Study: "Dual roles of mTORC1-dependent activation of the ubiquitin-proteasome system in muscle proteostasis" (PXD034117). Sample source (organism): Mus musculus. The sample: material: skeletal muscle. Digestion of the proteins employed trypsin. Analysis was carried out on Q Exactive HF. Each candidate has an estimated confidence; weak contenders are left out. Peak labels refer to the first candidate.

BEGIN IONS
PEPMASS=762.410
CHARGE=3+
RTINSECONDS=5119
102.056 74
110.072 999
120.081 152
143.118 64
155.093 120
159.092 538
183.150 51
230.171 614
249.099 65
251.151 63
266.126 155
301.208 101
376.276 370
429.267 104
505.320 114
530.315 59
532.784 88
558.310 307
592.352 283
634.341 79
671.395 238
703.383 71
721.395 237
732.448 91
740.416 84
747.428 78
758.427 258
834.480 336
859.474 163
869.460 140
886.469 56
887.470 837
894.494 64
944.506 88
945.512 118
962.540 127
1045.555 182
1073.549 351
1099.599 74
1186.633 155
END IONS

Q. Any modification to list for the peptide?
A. Yes, modified as follows: a TMT 6/10/11-plex tag on the N-terminus and a TMT 6/10/11-plex tag on K15.

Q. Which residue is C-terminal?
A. Lysine (K)

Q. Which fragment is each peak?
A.
ion	m/z
y1 +K[+229.1629]	376.276
y2 +E	505.320
y3 +S	592.352
y4 +E	721.395
y5 +L	834.480
y6 +Q	962.540
y7 +H	1099.599
b1 +[+229.1629]-A	301.208
b2 +Q	429.267
b3 +E	558.310
b4 +L	671.395
b5 +S	758.427
b6 +E	887.470
b7 +W	1073.549
b8 +I	1186.633
y4-H2O	703.383
y6-NH3	945.512
b5-H2O	740.416
b6-H2O	869.460
a3	530.315
a6	859.474
a7	1045.555
int(IH)	251.151
int(HQ)	266.126
Imm-E	102.056
Imm-H	110.072
Imm-W	159.092
whole tag	230.171

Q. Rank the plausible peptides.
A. [+229.1629]-AQELSEWIHQLESEK[+229.1629] (confidence 90%)

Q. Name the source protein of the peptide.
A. Troponin T, slow skeletal muscle (Tnnt1, O88346), residues 207 to 221.

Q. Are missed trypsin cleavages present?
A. It has none.

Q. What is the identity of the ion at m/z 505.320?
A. That peak, m/z 505.320, is y2: the last 2 residues (EK), charge 1+.

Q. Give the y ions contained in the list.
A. y1, y2, y3, y4, y5, y6 and y7.